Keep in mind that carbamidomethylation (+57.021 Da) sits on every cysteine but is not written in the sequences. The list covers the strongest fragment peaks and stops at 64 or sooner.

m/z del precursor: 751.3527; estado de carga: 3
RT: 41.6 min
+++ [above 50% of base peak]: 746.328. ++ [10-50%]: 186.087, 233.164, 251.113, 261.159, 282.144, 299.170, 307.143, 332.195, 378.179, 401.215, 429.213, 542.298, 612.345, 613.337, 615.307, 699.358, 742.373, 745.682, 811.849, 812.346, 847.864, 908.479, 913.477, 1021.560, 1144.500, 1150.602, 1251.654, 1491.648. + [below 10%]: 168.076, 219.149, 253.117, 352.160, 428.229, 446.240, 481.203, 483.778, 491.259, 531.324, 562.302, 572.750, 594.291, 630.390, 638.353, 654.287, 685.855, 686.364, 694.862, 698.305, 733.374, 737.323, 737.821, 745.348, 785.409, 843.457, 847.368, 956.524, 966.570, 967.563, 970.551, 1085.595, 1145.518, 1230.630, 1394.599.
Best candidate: QGLFLAMPSYSENDHALACK (prob. 99%)
Cleavages seen: 14 of 19; Protein's organism: Nezara viridula; Order taken from the database: Q1-G2, S11-D14, C19-K20
Ions assigned: b2-H2O (168.076), b2 (186.087), int. LF-CO (233.164), int. LF (261.159), b3-NH3 (282.144), b3 (299.170), y2 (307.143), int. FLA (332.195), y3 (378.179), b4-H2O (428.229), b4-NH3 (429.213), b4 (446.240), y4 (491.259), b5-NH3 (542.298), y5 (562.302), y10++ (572.750), b6-H2O (612.345), b6-NH3 (613.337), y11++ (654.287), y6 (699.358), y13-H2O++ (737.323), y13-NH3++ (737.821), prec-H2O+++ (745.348), prec-NH3+++ (745.682), y13++ (746.328), y14++ (811.849), y14++ iso1 (812.346), y15++ (847.368), y10 (1144.500), y12 (1394.599), y13 (1491.648)

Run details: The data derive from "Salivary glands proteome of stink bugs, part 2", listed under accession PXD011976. Species: Nezara viridula. Conditions of this sample: material: salivary glands; sex and stage: mature female; extract: soluble protein extract, trypsin digest. Peptides were produced with trypsin as the protease. The peptides were measured on Q Exactive Plus.